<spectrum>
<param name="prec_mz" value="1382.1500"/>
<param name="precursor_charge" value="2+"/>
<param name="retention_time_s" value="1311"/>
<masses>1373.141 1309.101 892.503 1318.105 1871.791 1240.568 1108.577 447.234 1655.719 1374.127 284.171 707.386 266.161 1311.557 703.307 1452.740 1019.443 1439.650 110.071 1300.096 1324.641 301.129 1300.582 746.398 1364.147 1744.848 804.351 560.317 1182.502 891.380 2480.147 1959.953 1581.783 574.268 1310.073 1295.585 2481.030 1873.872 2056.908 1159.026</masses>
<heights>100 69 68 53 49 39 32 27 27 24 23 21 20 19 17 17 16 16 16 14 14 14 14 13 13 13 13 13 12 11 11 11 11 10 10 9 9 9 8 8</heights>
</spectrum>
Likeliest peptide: KGVC[Carbamidomethyl]EETSGAYEKTDTDGKFLYHK (very strong)
Calculated monoisotopic mass: 2762.2858 Da
Mass error: -0.1 ppm
Neutral mass: 2762.285 Da
Peak identities: 110.07 is imm(H); 266.16 is y2-H2O; 284.17 is y2; 301.13 is internal-YH; 447.23 is y3; 560.32 is y4; 574.27 is b5; 703.31 is b6; 707.39 is y5; 804.35 is b7; 891.38 is b8; 892.50 is y7; 1019.44 is b10; 1108.58 is y9; 1159.03 is b21++; 1182.50 is b11; 1240.57 is b22++; 1300.10 is b23-H2O++; 1300.58 is b23-NH3++; 1309.10 is b23++; 1311.56 is b12; 1318.11 is y23++; 1324.64 is y11; 1373.14 is parent-H2O++; 1439.65 is b13; 1452.74 is y12; 1581.78 is y13; 1655.72 is b15; 1744.85 is y14; 1871.79 is b17; 1959.95 is y17; 2056.91 is b19; 2480.15 is b22

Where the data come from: Derived from Homo sapiens. Experimental condition: material: urine; clinical group: healthy; extract: protein fraction (ultrafiltration retentate, digested); fraction: fraction 7-9; method: LC-MS/MS, Q Exactive. Fragmentation mode: HCD.